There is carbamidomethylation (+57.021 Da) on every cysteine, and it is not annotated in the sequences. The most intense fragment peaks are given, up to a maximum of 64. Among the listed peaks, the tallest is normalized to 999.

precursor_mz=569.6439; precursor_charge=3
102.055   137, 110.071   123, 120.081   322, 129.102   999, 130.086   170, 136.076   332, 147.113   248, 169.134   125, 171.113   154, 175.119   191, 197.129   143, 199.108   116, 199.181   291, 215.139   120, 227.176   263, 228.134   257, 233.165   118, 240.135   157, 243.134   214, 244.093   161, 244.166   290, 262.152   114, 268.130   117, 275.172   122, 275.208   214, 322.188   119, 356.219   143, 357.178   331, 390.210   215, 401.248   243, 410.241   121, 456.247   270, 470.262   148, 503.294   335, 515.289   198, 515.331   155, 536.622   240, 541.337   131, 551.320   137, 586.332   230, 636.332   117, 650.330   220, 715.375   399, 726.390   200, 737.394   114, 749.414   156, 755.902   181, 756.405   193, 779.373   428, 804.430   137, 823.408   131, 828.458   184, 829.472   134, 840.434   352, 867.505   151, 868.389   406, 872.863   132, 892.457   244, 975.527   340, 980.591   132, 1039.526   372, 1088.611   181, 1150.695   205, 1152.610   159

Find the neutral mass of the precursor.
From (m/z − 1.00728) × 3 we get 1705.910 Da.

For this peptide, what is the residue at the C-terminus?
Arginine (R)

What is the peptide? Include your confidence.
VPTEKLFIEM[+15.9949]IQSR (confidence 99%)

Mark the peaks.
175.12,y1
262.15,y2
390.21,y3
503.29,y4
650.33,y5
779.37,y6
892.46,y7
1039.53,y8
1152.61,y9
755.90,y12^2
804.43,y13^2
536.62,y13^3
197.13,b2
586.33,y5-CH4SO
715.38,y6-CH4SO
828.46,y7-CH4SO
975.53,y8-CH4SO
1088.61,y9-CH4SO
169.13,a2
456.25,internal PTEK
102.06,E immonium
120.08,F immonium
756.41,y12^2+i
829.47,y7-CH4SO+i